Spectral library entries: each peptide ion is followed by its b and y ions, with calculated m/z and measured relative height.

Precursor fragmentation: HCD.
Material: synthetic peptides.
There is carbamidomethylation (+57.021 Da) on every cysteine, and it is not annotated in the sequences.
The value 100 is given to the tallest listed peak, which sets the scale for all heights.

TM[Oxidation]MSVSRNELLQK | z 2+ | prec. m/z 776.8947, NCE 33
147.113  78.6 (y1)
249.090  100.0 (b2)
275.171  84.3 (y2)
380.131  18.6 (b3)
388.255  55.7 (y3)
462.207  5.7 (b8++)
467.163  10.0 (b4)
501.340  28.6 (y4)
526.729  70.0 (b9++)
583.271  30.0 (b10++)
587.333  7.1 (y10++)
639.813  8.6 (b11++)
652.853  28.6 (y11++)
726.371  12.9 (y12++)
900.526  8.6 (y7)
923.407  5.7 (b8)
987.558  35.7 (y8)
1052.450  52.9 (b9)
1086.627  15.7 (y9)
1165.534  70.0 (b10)
1173.659  42.8 (y10)
1278.618  88.6 (b11)
1304.699  51.4 (y11)
1406.677  21.4 (b12)

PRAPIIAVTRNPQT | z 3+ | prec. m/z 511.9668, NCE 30
120.066  16.0 (y1)
211.629  6.0 (b4++)
268.171  2.0 (b5++)
324.713  12.0 (b6++)
325.198  14.0 (b3)
345.177  7.0 (y3)
360.232  21.0 (b7++)
409.766  1.0 (b8++)
422.251  2.0 (b4)
459.220  2.0 (y4)
460.290  2.0 (b9++)
500.283  9.0 (y9++)
535.335  100.0 (b5)
538.340  16.0 (b10++)
595.362  47.0 (b11++)
615.321  10.0 (y5)
643.888  4.0 (b12++)
648.419  48.0 (b6)
707.917  33.0 (b13++)
716.369  43.0 (y6)
719.456  44.0 (b7)
815.437  25.0 (y7)
818.525  4.0 (b8)
886.474  26.0 (y8)
999.558  2.0 (y9)

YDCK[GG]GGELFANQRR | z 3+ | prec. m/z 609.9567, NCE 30
175.119  4.0 (y1)
279.098  9.0 (b2)
322.683  1.0 (y5++)
396.217  2.0 (y6++)
439.128  4.0 (b3)
452.759  7.0 (y7++)
545.791  10.0 (y9++)
574.302  100.0 (y10++)
681.266  2.0 (b4)
695.371  33.0 (y11++)
775.386  47.0 (y12++)
832.900  38.0 (y13++)

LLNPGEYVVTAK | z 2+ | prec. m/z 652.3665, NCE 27
147.113  2.0 (y1)
218.150  2.0 (y2)
227.175  48.0 (b2)
319.198  7.0 (y3)
341.218  31.0 (b3)
418.266  6.0 (y4)
482.261  44.0 (y9++)
517.334  7.0 (y5)
539.282  41.0 (y10++)
680.398  9.0 (y6)
809.440  5.0 (y7)
866.462  12.0 (y8)
963.515  100.0 (y9)
1077.557  36.0 (y10)
1190.642  2.0 (y11)

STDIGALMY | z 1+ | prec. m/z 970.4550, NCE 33
182.081  4.0 (y1)
189.087  5.0 (b2)
304.114  68.0 (b3)
313.122  38.0 (y2)
417.198  20.0 (b4)
426.206  8.0 (y3)
474.219  20.0 (b5)
545.257  100.0 (b6)
658.341  38.0 (b7)
789.381  5.0 (b8)

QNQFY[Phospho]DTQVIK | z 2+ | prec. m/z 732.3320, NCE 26
147.113  57.0 (y1)
243.109  40.0 (b2)
260.197  53.0 (y2)
359.265  29.0 (y3)
371.167  18.0 (b3)
487.324  13.0 (y4)
518.236  4.0 (b4)
547.252  25.0 (y8++)
588.372  37.0 (y5)
611.281  34.0 (y9++)
668.303  10.0 (y10++)
703.398  48.0 (y6)
761.265  2.0 (b5)
946.428  96.0 (y7)
1093.497  100.0 (y8)
1221.555  4.0 (y9)
1335.598  4.0 (y10)

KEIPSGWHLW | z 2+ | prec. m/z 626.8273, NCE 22
205.097  7.0 (y1)
258.145  5.0 (b2)
318.181  19.0 (y2)
371.229  59.0 (b3)
455.240  7.0 (y3)
468.240  32.0 (b8++)
498.259  4.0 (y8++)
524.782  100.0 (b9++)
612.335  4.0 (b6)
641.319  2.0 (y4)
698.341  3.0 (y5)
785.373  4.0 (y6)
798.414  7.0 (b7)
882.426  87.0 (y7)
935.473  22.0 (b8)
995.510  21.0 (y8)
1048.557  8.0 (b9)
1124.552  18.0 (y9)

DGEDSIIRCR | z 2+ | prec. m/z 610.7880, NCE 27
175.119  3.0 (y1)
302.098  2.0 (b3)
335.150  2.0 (y2)
402.729  43.0 (y6++)
417.125  1.0 (b4)
460.243  11.0 (y7++)
504.157  1.0 (b5)
553.275  100.0 (y9++)
886.427  2.0 (b8)
1046.457  2.0 (b9)

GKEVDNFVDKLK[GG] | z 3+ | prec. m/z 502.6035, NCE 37
186.124  46.0 (b2)
261.156  60.0 (y1)
265.134  1.0 (b5++)
315.166  31.0 (b3)
374.240  71.0 (y2)
395.690  4.0 (b7++)
414.235  31.0 (b4)
529.262  29.0 (b5)
617.362  100.0 (y4)
643.305  43.0 (b6)
716.430  34.0 (y5)
790.373  21.0 (b7)
863.499  5.0 (y6)
1004.468  2.0 (b9)

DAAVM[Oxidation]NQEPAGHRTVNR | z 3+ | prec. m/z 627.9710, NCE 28
175.119  2.0 (y1)
187.071  30.0 (b2)
258.108  53.0 (b3)
357.177  11.0 (b4)
391.723  2.0 (y6++)
420.233  3.0 (y7++)
455.752  1.0 (y8++)
504.212  2.0 (b5)
504.278  38.0 (y9++)
568.800  26.0 (y10++)
618.255  3.0 (b6)
632.829  21.0 (y11++)
689.850  71.0 (y12++)
763.368  100.0 (y13++)
812.902  30.0 (y14++)
848.421  13.0 (y15++)
875.356  1.0 (b8)

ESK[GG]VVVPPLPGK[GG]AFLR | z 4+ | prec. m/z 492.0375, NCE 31
175.119  3.0 (y1)
288.203  3.0 (y2)
329.182  2.0 (b5++)
374.727  2.0 (y5++)
403.908  6.0 (y10+++)
435.271  6.0 (y3)
451.764  22.0 (y7++)
459.220  2.0 (b3)
506.309  10.0 (y4)
508.306  2.0 (y8++)
556.832  11.0 (y9++)
558.288  5.0 (b4)
605.359  100.0 (y10++)
654.893  1.0 (y11++)
657.357  11.0 (b5)
756.425  5.0 (b6)
805.468  3.0 (y6)
902.521  18.0 (y7)
1015.605  2.0 (y8)
1112.657  4.0 (y9)

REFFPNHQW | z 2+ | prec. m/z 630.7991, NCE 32
205.097  7.0 (y1)
286.151  4.0 (b2)
333.156  10.0 (y2)
339.174  2.0 (b5++)
433.219  7.0 (b3)
464.725  59.0 (b7++)
470.215  9.0 (y3)
528.754  47.0 (b8++)
580.288  39.0 (b4)
584.258  2.0 (y4)
677.341  5.0 (b5)
681.310  7.0 (y5)
791.383  100.0 (b6)
828.379  2.0 (y6)
928.442  42.0 (b7)
1056.501  1.0 (b8)